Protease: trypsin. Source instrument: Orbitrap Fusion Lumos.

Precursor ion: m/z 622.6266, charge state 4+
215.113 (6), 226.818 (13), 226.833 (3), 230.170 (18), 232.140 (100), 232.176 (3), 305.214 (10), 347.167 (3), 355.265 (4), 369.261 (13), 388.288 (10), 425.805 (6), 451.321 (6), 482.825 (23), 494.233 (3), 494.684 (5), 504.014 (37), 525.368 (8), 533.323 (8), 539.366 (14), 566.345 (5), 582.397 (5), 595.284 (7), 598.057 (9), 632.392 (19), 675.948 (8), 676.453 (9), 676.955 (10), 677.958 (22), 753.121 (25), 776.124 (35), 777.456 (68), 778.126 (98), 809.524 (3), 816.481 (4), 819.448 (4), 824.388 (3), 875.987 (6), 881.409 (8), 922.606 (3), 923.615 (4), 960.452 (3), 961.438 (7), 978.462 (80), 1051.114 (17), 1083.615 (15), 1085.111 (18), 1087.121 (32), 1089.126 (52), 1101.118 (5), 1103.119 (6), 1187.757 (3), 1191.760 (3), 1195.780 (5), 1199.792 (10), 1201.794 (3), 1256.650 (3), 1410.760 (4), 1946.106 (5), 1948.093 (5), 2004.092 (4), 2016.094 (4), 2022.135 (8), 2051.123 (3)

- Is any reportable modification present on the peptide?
  Yes, it is modified: a TMTpro tag on the N-terminus, a TMTpro tag on K1 and a TMTpro tag on K5.

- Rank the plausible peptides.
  {"(tmtpro)-K(tmtpro)LNIK(tmtpro)PGQTTFDGR": "99%"}

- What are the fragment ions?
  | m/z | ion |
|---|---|
| 215.113 | y2-17 |
| 232.140 | y2 |
| 305.214 | intact tag |
| 347.167 | y3 |
| 369.261 | b1^2 |
| 425.805 | b2^2 |
| 482.825 | b3^2 |
| 494.233 | y4 |
| 504.014 | b5^3 |
| 539.366 | b4^2 |
| 595.284 | y5 |
| 598.057 | b8^3 |
| 819.448 | y12^2 |
| 824.388 | y7 |
| 875.987 | y13^2 |
| 881.409 | y8 |
| 960.452 | y9-18 |
| 961.438 | y9-17 |
| 978.462 | y9 |
| 1410.760 | y10 |

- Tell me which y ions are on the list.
  y2, y3, y4, y5, y7, y8, y9, y10, y12 and y13.

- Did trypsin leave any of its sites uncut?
  Total missed: 1 (after K1).